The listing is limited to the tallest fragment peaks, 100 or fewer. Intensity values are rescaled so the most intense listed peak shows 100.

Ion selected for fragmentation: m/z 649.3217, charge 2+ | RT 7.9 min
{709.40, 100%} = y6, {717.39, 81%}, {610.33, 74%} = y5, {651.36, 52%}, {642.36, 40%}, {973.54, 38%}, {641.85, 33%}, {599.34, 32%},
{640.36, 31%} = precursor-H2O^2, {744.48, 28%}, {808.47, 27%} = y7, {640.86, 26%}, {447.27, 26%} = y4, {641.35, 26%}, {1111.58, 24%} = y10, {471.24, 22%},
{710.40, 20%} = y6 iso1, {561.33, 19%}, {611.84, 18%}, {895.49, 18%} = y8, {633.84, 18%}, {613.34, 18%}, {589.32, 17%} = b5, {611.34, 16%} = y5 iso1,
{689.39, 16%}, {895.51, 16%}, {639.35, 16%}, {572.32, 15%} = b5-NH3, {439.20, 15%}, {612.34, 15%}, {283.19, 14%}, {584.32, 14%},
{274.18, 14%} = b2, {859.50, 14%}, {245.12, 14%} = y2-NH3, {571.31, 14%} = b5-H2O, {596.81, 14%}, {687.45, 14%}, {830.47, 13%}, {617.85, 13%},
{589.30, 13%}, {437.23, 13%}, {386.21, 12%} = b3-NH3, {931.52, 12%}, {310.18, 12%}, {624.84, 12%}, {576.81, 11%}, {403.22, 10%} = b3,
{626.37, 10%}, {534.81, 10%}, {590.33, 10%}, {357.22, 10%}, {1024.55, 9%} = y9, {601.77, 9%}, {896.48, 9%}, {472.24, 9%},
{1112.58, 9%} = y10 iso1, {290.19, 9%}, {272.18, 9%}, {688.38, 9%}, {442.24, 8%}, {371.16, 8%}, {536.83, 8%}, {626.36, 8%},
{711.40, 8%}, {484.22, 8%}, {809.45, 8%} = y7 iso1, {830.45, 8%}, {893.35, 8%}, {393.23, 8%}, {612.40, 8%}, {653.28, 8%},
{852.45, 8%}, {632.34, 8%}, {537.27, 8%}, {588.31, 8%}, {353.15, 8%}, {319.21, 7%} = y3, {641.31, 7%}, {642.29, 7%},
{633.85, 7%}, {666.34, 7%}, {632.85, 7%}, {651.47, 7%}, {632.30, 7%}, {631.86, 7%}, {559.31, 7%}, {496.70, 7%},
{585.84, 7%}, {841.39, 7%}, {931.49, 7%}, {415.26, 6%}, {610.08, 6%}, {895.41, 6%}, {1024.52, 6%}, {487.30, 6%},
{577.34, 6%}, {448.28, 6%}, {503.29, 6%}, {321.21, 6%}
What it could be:
1. K[+58.0055]SESVVYQGSR [fair, 75%]

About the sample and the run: The sample is from Saccharomyces cerevisiae. The sample: strain: BY4741; material: isolated vacuoles; genotype: vps35 deletion; time: stationary phase. Digestion of the proteins employed trypsin. Fragment m/z values are accurate only to about 0.5.